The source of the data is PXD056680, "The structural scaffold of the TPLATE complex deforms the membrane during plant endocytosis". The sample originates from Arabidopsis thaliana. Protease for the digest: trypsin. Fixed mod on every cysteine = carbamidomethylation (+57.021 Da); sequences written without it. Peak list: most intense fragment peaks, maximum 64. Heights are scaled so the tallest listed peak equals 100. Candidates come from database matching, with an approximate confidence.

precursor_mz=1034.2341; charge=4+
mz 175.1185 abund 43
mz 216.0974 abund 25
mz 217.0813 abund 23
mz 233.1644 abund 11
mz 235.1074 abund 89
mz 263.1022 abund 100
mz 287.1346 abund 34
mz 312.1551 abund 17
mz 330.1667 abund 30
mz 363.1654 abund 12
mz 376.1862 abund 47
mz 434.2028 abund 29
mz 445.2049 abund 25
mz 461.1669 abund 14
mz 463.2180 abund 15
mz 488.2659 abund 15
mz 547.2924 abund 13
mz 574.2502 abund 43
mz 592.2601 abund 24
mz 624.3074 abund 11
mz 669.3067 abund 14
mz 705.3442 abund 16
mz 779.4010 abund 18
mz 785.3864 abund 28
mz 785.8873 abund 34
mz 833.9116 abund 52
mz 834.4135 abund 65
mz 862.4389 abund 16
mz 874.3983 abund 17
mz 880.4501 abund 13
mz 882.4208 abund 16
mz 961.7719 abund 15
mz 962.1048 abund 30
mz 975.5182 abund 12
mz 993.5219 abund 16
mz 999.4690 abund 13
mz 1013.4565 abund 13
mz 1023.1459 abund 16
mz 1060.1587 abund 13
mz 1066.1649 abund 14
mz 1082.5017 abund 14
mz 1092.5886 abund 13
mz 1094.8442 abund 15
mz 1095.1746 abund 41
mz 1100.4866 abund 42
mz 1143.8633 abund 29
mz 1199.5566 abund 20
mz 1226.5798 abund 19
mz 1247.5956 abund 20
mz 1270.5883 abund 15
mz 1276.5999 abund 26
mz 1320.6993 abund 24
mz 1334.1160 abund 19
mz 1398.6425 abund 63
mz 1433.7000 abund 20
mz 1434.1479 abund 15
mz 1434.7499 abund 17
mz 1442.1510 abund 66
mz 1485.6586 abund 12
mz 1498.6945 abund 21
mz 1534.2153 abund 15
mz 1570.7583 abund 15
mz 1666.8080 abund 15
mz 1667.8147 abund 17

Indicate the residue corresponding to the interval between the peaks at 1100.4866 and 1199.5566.
The residue mass of valine (V) is 99.0684, which matches the gap of 99.0700.

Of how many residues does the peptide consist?
The peptide is 37 residues long.

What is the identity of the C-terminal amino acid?
The residue is arginine (R).

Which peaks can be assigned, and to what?
175.1185 y1+ +R; 669.3067 y5+; 882.4208 y7+ +NV; 1013.4565 y8+ +M; 1100.4866 y9+ +S; 1199.5566 y10+ +V; 1270.5883 y11+ +A; 1398.6425 y13+ +GA; 874.3983 y16++ +PHD; 1082.5017 y19++ +RPY; 1276.5999 y23++; 1334.1160 y24++ +D; 1442.1510 y26++ +SE; 961.7719 y26+++; 1498.6945 y27++ +I; 999.4690 y27+++; 1534.2153 y28++ +A; 1023.1459 y28+++; 1094.8442 y30+++ +SQ; 1143.8633 y31+++ +F; 263.1022 b2+ +DF; 376.1862 b3+ +L; 463.2180 b4+ +S; 592.2601 b5+ +E; 705.3442 b6+ +I; 445.2049 b4-H2O+; 574.2502 b5-H2O+; 235.1074 a2+; 216.0974 SQ internal; 217.0813 SE internal; 287.1346 SQA internal; 312.1551 LSE-H2O internal; 330.1667 LSE internal; 363.1654 FSQ internal; 434.2028 FSQA internal; 962.1048 y26+++ iso1; 1095.1746 y30+++ iso1

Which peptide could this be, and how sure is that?
#1 DFLSEIFSQAISEDTSTVRPYPHDGAAVSMNVQNHDR | very strong, 99%

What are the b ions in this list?
b2, b3, b4, b5 and b6.